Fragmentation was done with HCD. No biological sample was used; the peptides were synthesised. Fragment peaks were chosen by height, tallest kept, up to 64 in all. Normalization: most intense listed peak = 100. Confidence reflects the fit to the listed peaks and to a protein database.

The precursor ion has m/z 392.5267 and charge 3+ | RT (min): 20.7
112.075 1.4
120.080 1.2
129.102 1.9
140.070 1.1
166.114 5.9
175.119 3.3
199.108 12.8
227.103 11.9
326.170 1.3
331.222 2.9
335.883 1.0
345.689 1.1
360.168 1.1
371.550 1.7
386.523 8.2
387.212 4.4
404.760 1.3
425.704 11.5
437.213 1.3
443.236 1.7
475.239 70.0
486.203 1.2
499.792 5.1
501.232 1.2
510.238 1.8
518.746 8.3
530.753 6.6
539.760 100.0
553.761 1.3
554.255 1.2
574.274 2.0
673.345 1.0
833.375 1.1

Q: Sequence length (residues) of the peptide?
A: It has 9 residues.

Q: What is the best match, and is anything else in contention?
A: PEVC[Carbamidomethyl]VMERR
Posterior probability: 0.99

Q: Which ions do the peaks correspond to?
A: 539.76 -> y8 2+; 475.24 -> y7 2+; 199.11 -> a2; 227.10 -> b2; 425.70 -> y6 2+; 386.52 -> p-H2O 3+; 530.75 -> y8-H2O 2+; 166.11 -> y2 2+; 175.12 -> y1; 331.22 -> y2; 574.27 -> y4-NH3; 443.24 -> y3-NH3; 326.17 -> b3; 486.20 -> b4; 501.23 -> b8 2+; 345.69 -> y5 2+; 833.38 -> y6-NH3; 673.35 -> y5-NH3